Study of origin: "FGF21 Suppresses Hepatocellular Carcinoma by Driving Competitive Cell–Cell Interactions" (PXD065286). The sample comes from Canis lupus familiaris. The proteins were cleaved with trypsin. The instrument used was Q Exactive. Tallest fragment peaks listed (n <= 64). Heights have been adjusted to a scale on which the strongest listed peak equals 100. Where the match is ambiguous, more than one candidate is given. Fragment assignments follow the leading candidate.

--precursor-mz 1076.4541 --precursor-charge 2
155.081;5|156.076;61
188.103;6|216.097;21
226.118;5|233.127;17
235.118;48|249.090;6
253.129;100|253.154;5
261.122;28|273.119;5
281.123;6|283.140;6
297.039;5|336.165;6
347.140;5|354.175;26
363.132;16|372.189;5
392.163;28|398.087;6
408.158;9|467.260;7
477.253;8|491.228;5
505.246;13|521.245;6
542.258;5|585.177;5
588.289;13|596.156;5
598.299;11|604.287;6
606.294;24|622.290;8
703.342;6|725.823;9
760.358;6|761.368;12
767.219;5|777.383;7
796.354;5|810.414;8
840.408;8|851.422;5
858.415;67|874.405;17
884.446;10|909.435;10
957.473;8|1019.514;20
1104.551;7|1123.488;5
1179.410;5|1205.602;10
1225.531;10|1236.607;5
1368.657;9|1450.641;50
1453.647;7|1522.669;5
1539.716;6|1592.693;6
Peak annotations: [(156.076, "y1+"), (188.103, "a2+"), (216.097, "b2+"), (233.127, "internal-PY-CO"), (235.118, "y2-H2O+"), (249.090, "internal-TM[+15.9949]"), (253.129, "y2+"), (261.122, "internal-PY"), (273.119, "internal-TGN"), (297.039, "internal-M[+15.9949]C[+45.9877]"), (336.165, "y3-H2O+"), (354.175, "y3+"), (363.132, "b3+"), (392.163, "internal-PYM"), (398.087, "internal-TM[+15.9949]C[+45.9877]"), (467.260, "y4+"), (491.228, "internal-VPYM"), (505.246, "internal-PYMI"), (596.156, "b5-NH3+"), (598.299, "y5+"), (606.294, "internal-PYMIT"), (703.342, "internal-PYMITP"), (761.368, "y6+"), (767.219, "b7-NH3+"), (840.408, "y7-H2O+"), (858.415, "y7+"), (957.473, "y8+"), (1104.551, "y9+"), (1205.602, "y10+"), (1368.657, "y11+"), (1539.716, "y13+")]
Peptide: NTM[+15.9949]C[+45.9877]TGNYTFVPYMITPH
Est. probability: 90%
Protein: mitogen-activated protein kinase kinase kinase (MAP3K5, A0A8C0M897)
Location: 195-212
Taxon: Canis lupus